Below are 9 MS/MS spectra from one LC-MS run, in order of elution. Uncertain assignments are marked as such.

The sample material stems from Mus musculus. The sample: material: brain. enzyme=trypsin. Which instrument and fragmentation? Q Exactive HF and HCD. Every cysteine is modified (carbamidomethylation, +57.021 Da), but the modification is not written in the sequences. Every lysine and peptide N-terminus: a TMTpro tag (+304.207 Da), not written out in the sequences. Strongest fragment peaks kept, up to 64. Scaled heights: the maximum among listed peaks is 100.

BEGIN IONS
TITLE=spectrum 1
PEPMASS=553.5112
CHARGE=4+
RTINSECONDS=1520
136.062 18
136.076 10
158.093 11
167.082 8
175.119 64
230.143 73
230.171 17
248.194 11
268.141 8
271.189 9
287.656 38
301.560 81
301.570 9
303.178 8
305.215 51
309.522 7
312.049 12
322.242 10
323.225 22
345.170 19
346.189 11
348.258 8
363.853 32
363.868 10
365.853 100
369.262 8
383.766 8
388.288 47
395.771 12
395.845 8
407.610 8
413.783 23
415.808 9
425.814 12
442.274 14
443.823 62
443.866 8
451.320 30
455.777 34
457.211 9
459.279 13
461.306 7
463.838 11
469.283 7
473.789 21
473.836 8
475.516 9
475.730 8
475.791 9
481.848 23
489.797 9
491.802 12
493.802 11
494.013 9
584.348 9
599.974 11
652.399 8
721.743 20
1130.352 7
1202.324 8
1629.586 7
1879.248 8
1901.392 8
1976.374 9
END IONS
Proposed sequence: KS(+79.97)S(+79.97)TSFDDDAGRR as its M+1 isotope
Estimated confidence: very low
Not ruled out: KS(+79.97)STS(+79.97)FDDDAGRR as its M+1 isotope [very low]; KS(+79.97)ST(+79.97)SFDDDAGRR as its M+1 isotope [very low]; KSS(+79.97)TS(+79.97)FDDDAGRR as its M+1 isotope [very low]
Too few site-determining ions to place the modification firmly.
What each peak is (top candidate):
- 175.119: y1
- 459.279: y4
- 230.143: y4^2
- 287.656: y5^2
- 345.170: y6^2
- 369.262: b1^2
- 158.093: y1-NH3
- 305.215: intact tag

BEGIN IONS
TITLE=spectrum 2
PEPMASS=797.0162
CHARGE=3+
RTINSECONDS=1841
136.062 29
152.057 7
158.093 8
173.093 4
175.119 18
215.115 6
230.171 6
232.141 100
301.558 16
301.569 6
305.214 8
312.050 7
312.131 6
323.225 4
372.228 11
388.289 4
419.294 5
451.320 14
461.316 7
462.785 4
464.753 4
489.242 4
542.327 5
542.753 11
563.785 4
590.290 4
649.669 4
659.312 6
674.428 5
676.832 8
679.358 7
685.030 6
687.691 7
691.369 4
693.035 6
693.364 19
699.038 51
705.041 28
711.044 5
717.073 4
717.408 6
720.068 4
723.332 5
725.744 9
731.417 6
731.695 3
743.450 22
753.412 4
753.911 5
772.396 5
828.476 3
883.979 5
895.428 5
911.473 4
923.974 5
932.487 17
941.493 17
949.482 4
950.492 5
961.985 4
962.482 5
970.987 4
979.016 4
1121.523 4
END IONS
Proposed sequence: RVNS(+79.97)PES(+79.97)ERLS(+79.97)TAADGR
Estimated confidence: moderate
Not ruled out: none
What each peak is:
- 175.119: y1
- 232.141: y2
- 489.242: y5
- 590.290: y6
- 461.316: b1
- 674.428: b3
- 158.093: y1-NH3
- 215.115: y2-NH3
- 659.312: y7-H3PO4
- 772.396: y8-H3PO4
- 464.753: y9-H3PO4^2
- 743.450: b4-H3PO4
- 372.228: b4-H3PO4^2
- 305.214: intact tag

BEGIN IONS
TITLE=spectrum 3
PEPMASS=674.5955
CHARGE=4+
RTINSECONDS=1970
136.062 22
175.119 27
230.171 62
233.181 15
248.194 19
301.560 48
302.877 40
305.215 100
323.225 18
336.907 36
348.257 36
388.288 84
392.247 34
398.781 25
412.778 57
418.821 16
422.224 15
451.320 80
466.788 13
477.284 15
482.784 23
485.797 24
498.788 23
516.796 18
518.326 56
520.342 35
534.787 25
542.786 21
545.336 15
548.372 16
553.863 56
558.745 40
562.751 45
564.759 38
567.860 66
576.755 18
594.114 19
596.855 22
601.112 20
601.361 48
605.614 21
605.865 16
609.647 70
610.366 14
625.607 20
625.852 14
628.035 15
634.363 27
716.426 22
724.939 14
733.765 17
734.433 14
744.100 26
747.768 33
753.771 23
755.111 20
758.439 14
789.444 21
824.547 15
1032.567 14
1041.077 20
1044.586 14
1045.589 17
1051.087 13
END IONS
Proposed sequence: SKPNVPAES(+79.97)RS(+79.97)RS(+79.97)K
Estimated confidence: low
Not ruled out: none
What each peak is:
- 451.320: y1
- 392.247: b1
- 824.547: b2
- 412.778: b2^2
- 518.326: b4^2
- 567.860: b5^2
- 716.426: b8^2
- 520.342: y2-H3PO4
- 422.224: y4-H3PO4^2
- 305.215: intact tag

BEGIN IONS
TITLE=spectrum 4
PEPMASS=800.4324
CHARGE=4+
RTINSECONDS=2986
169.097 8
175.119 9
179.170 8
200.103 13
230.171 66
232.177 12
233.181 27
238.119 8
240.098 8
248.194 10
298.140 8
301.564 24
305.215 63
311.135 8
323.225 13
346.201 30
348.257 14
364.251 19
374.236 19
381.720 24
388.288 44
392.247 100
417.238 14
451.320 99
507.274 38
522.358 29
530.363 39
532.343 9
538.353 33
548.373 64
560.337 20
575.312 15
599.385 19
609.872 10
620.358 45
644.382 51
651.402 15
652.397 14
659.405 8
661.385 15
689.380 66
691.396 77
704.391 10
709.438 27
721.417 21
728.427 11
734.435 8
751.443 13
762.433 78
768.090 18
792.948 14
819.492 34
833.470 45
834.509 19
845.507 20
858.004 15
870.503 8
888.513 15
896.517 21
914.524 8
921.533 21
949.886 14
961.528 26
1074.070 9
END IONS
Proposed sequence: SDIAAAQQSGMSLSN(+0.98)SKVMMTK
Estimated confidence: low
Not ruled out: SDIAAAQQSGMSLSNSKVMMTK as its M+1 isotope [very low]; SDIAAAQQ(+0.98)SGMSLSNSKVMMTK [very low]
Either deamidation, or the instrument picked a heavier isotope.
What each peak is (top candidate):
- 451.320: y1
- 392.247: b1
- 507.274: b2
- 620.358: b3
- 691.396: b4
- 762.433: b5
- 833.470: b6
- 961.528: b7
- 364.251: a1
- 734.435: a5
- 305.215: intact tag

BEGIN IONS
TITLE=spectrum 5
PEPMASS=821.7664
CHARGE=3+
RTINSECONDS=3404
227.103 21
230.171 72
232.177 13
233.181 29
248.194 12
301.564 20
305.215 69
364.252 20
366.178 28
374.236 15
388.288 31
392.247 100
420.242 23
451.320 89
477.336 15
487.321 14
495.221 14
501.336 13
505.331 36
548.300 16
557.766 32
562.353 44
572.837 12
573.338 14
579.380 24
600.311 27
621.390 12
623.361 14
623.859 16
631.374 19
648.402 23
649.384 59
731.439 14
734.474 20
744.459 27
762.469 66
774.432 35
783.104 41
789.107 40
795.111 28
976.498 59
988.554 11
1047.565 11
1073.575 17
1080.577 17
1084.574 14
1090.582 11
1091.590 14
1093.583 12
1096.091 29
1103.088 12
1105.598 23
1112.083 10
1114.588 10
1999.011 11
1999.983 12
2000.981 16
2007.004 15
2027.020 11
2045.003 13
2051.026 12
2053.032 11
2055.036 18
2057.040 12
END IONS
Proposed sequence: SIGSLPEREPSASTS(+79.97)QK as its M+1 isotope
Estimated confidence: moderate
Not ruled out: SIGSLPEREPSAS(+79.97)TSQK as its M+1 isotope [very low]; SIGSLPEREPSAST(+79.97)SQK as its M+1 isotope [very low]
Too few site-determining ions to place the modification firmly.
What each peak is (top candidate):
- 451.320: y1
- 579.380: y2
- 392.247: b1
- 505.331: b2
- 562.353: b3
- 649.384: b4
- 762.469: b5
- 572.837: b8^2
- 648.402: y3-H3PO4
- 2053.032: y16-H2O
- 487.321: b2-H2O
- 631.374: b4-H2O
- 744.459: b5-H2O
- 364.252: a1
- 477.336: a2
- 621.390: a4
- 734.474: a5
- 305.215: intact tag
- 573.338: b8^2 isotope

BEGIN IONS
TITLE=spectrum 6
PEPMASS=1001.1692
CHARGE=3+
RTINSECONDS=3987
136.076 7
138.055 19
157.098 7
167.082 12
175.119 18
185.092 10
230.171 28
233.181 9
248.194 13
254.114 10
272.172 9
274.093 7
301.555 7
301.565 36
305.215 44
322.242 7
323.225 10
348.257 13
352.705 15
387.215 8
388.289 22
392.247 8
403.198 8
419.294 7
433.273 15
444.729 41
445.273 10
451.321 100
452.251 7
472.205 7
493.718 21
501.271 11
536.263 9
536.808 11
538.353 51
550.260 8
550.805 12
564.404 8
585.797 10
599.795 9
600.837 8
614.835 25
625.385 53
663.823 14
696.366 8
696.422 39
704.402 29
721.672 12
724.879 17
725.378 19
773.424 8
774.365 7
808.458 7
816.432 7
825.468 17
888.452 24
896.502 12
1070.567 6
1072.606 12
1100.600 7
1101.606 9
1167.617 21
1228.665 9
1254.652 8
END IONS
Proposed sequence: RQDS(+79.97)DLVQYGVTSPSSAEASSK as its M+1 isotope
Estimated confidence: very high
Not ruled out: none
What each peak is:
- 451.321: y1
- 538.353: y2
- 625.385: y3
- 696.422: y4
- 825.468: y5
- 896.502: y6
- 1070.567: y8
- 1167.617: y9
- 1254.652: y10
- 704.402: b3
- 352.705: b3^2
- 493.718: b5^2
- 550.260: b6^2
- 599.795: b7^2
- 663.823: b8^2
- 773.424: b4-H3PO4
- 387.215: b4-H3PO4^2
- 888.452: b5-H3PO4
- 444.729: b5-H3PO4^2
- 501.271: b6-H3PO4^2
- 1100.600: b7-H3PO4
- 550.805: b7-H3PO4^2
- 1228.665: b8-H3PO4
- 614.835: b8-H3PO4^2
- 696.366: b9-H3PO4^2
- 724.879: b10-H3PO4^2
- 157.098: GV internal
- 167.082: SP-H2O internal
- 185.092: SP internal
- 472.205: PSSAE internal
- 136.076: Y immonium
- 305.215: intact tag
- 725.378: b10-H3PO4^2 isotope
- 1101.606: b7-H3PO4 isotope

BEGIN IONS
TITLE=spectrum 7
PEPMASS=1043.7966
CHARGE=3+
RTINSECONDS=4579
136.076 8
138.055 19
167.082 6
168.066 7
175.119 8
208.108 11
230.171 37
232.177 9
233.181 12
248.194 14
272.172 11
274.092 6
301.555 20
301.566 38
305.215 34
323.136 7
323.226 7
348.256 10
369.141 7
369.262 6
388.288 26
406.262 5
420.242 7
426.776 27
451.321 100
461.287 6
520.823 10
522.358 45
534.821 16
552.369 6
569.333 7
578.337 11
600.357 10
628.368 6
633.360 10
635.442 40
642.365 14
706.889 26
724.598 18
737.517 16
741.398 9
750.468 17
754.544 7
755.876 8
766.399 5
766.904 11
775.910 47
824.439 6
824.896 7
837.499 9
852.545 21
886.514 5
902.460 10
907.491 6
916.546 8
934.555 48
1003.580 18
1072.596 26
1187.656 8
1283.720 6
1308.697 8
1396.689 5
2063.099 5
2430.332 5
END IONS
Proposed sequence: KDS(+79.97)FSQES(+79.97)S(+79.97)PSS(+79.97)PSDLAK
Estimated confidence: moderate
Not ruled out: KDS(+79.97)FSQESS(+79.97)PS(+79.97)S(+79.97)PSDLAK [very low]
Too few site-determining ions to place the modification firmly.
What each peak is (top candidate):
- 451.321: y1
- 522.358: y2
- 635.442: y3
- 750.468: y4
- 837.499: y5
- 934.555: y6
- 737.517: b1
- 369.262: b1^2
- 852.545: b2
- 426.776: b2^2
- 755.876: b7^2
- 916.546: y6-H2O
- 1003.580: y7-H3PO4
- 1187.656: y9-H3PO4
- 461.287: b3-H3PO4^2
- 534.821: b4-H3PO4^2
- 578.337: b5-H3PO4^2
- 1283.720: b6-H3PO4
- 642.365: b6-H3PO4^2
- 706.889: b7-H3PO4^2
- 305.215: intact tag

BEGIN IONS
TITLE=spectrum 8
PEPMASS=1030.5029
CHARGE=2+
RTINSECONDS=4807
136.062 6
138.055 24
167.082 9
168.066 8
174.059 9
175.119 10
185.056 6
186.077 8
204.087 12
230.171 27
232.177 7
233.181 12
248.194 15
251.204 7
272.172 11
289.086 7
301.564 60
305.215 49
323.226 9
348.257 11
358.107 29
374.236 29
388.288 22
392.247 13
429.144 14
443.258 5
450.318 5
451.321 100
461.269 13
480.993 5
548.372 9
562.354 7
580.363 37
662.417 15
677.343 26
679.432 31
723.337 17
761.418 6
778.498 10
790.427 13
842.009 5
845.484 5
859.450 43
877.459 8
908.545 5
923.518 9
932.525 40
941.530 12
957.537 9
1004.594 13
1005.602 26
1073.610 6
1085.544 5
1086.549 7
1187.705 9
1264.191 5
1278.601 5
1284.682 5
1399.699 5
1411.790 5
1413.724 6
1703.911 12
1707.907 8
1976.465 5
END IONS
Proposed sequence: SS(+79.97)SELS(+79.97)PEVVEK as its M+1 isotope
Estimated confidence: low
Not ruled out: SSS(+79.97)ELS(+79.97)PEVVEK as its M+1 isotope [very low]; S(+79.97)SSELS(+79.97)PEVVEK as its M+1 isotope [very low]
Too few site-determining ions to place the modification firmly.
What each peak is (top candidate):
- 451.321: y1
- 580.363: y2
- 679.432: y3
- 778.498: y4
- 1004.594: y6
- 1284.682: y8
- 1413.724: y9
- 392.247: b1
- 562.354: y2-H2O
- 1073.610: y7-H3PO4
- 461.269: b2-H3PO4
- 677.343: b4-H3PO4
- 790.427: b5-H3PO4
- 305.215: intact tag
- 1005.602: y6 isotope

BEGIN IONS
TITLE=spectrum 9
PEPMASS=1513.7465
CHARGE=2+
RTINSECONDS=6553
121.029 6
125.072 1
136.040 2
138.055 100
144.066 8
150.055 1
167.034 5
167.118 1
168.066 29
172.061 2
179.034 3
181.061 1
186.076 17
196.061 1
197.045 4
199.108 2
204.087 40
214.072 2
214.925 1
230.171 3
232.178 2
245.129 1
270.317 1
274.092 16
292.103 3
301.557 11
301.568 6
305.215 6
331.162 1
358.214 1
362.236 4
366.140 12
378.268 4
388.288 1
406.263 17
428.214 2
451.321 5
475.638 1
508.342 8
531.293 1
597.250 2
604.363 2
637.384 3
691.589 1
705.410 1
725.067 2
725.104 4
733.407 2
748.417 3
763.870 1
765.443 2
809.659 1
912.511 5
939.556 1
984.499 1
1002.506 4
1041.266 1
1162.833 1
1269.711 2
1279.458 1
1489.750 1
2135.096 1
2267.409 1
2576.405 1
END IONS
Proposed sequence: TPTEEGT(+79.97)PTSEQNPFLFQEGK as its M+1 isotope
Estimated confidence: low
Not ruled out: TPTEEGTPTS(+79.97)EQNPFLFQEGK as its M+1 isotope [very low]; TPTEEGTPT(+79.97)SEQNPFLFQEGK as its M+1 isotope [very low]
Too few site-determining ions to place the modification firmly.
What each peak is (top candidate):
- 451.321: y1
- 508.342: y2
- 637.384: y3
- 765.443: y4
- 912.511: y5
- 1269.711: y8
- 406.263: b1
- 604.363: b3
- 733.407: b4
- 748.417: y4-NH3
- 1002.506: b7-H3PO4
- 378.268: a1
- 705.410: a4
- 305.215: intact tag